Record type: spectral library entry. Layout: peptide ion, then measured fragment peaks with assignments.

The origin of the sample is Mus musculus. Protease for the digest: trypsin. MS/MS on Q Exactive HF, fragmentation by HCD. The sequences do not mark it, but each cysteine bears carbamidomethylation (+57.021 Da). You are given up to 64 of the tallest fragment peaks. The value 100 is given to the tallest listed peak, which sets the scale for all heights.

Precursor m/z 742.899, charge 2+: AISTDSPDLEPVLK
147.113 25 y1
155.082 11
157.134 100 a2
171.077 10 ST-H2O internal
173.092 24
178.053 16
185.129 47 b2
189.088 13 ST internal
201.087 23
201.124 9 IS internal
209.187 79
227.103 9 EP internal
254.150 9 b3-H2O
260.197 18 y2
272.161 12 b3
277.119 22
286.103 14 STD-H2O internal
299.062 27
300.061 16
304.115 16 STD internal
305.067 9
305.113 42
323.124 15
329.146 11
355.198 9 b4-H2O
359.029 12
373.209 38 b4
376.151 18
394.161 11
422.170 13
445.172 27
455.214 11 PDLE internal
455.766 13 y8(2+)
456.319 93 y4
463.184 19
545.758 10
559.230 10
560.230 13
585.362 9 y5
600.290 9
673.317 10
698.444 20 y6
724.343 9
733.334 18
803.357 9
813.476 15 y7
848.404 12
888.389 13
889.392 32
890.392 41
906.514 9
907.522 28
908.522 46
910.526 89 y8
997.558 40 y9
1002.475 15
1003.479 19
1055.590 10
1089.509 14
1090.508 34
1112.584 32 y10
1161.539 10
1213.632 15 y11
1300.667 47 y12
Confidence: firm, 99%

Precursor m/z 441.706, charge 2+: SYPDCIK
147.113 5 y1
156.077 1
157.134 1
160.076 4
160.772 1
173.129 2
175.119 6
178.053 2
178.086 9
185.092 1 PD-CO internal
202.853 1
203.732 1
213.087 4 PD internal
223.108 100 a2
239.089 4
241.105 2
241.622 1
246.127 2
246.156 2
251.103 5 b2
260.197 2 y2
276.065 2 DC internal
282.109 5
298.323 1
305.048 4
305.070 5
309.095 1
315.157 2
316.658 29 y5(2+)
326.597 1
333.189 5
334.103 1
340.596 1
345.124 3
349.108 3
367.198 2
373.118 26 PDC internal
373.143 2
375.949 1
381.647 3
395.192 6
399.791 2
413.760 1
415.787 1
420.228 11 y3
422.833 2
423.178 3
427.001 4
439.844 7
458.207 5
476.269 1
477.823 3
486.201 7 PDCI internal
495.836 6
496.253 3
504.213 1
512.239 1
530.574 1
535.255 12 y4
613.276 2
632.308 56 y5
713.845 2
713.915 3
Confidence: good, 95%

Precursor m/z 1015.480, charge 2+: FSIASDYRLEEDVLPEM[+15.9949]
144.065 1
147.113 2
166.053 12 y1
168.066 2
182.086 1
182.198 1
186.076 2
187.133 3
199.108 8 PE-CO internal
204.087 4
209.104 4
213.087 2
227.103 23 PE internal
235.109 1 b2
259.075 2
267.090 1
277.086 10 y2-H2O
295.096 7 y2
305.057 5
307.144 2
328.151 6 y3-CH4SO
330.181 2 b3-H2O
340.187 1 LPE internal
356.127 2
369.134 2
374.138 4 y3-H2O
392.149 100 y3
394.149 2
406.213 1
441.235 1 y4-CH4SO
505.234 11 y4
545.794 1
601.322 4
627.325 1
627.830 2
684.372 2
714.331 2
714.765 2
778.343 1
806.368 1 y13(2+)
907.380 4
940.453 2 b8
950.939 1
953.530 1
963.938 5
964.439 7
990.527 2
1018.523 5
1020.481 2
1044.511 1
1055.999 2
1079.465 2
1149.027 1
1149.525 3
1151.542 1
1153.518 1
1182.580 2 b10
1311.623 2 b11
1426.464 1
1426.653 14 b12
1524.719 2
1525.725 11 b13
1610.810 17 a14
1638.803 38 b14
Confidence: firm, 99%

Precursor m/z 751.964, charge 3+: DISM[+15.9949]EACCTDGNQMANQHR
153.066 12
159.661 5
167.697 6
171.076 13
175.119 22 y1
177.117 6
178.053 16
184.071 6
201.124 100 a2
217.065 9 SM[+15.9949]-H2O internal
229.118 20 b2
230.077 20
235.075 27 SM[+15.9949] internal
244.130 7
261.155 9
279.116 8
298.141 7 b3-H2O
305.050 47
305.072 25
312.177 17 y2
321.177 9
359.121 8
364.118 16 SM[+15.9949]E internal
435.155 8 SM[+15.9949]EA internal
440.236 13 y3
445.176 9 b4-H2O
458.356 6
528.241 7 y9(2+)
554.279 19 y4
606.239 11
624.264 74
625.319 32 y5
654.289 10
708.342 7
716.296 14 y12(2+)
721.086 32
721.157 13
721.261 8
730.380 11
739.329 7 y6-NH3
756.355 33 y6
787.799 8 y13-NH3(2+)
796.312 24 y13(2+)
823.821 10
831.830 21 y14(2+)
852.314 14
884.413 11 y7
896.347 13 y15(2+)
951.412 11
981.377 9
1013.381 9 y17(2+)
1055.480 17 y9
1137.521 12
1143.441 17
1170.505 13 y10
1271.555 10 y11
2115.225 9
Confidence: firm, 99%